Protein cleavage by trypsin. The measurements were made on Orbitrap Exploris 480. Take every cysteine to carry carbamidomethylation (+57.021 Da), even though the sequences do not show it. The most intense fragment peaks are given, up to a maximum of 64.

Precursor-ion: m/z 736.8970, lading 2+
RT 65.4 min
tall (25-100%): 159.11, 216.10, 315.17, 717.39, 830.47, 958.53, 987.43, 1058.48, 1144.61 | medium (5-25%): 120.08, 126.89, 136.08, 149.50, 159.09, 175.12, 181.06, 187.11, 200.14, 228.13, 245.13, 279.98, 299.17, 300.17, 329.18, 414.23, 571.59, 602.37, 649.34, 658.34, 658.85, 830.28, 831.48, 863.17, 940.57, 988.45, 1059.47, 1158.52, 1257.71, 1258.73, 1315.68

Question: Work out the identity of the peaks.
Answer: 159.09 (Imm-W); 175.12 (y1); 216.10 (b2); 300.17 (internal IW); 315.17 (internal ASGV); 329.18 (b3); 602.37 (y6); 717.39 (y7); 830.47 (y8); 958.53 (y9); 1144.61 (y10); 1257.71 (y11)

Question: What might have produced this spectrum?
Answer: SQIWQIDASGVIR [99%]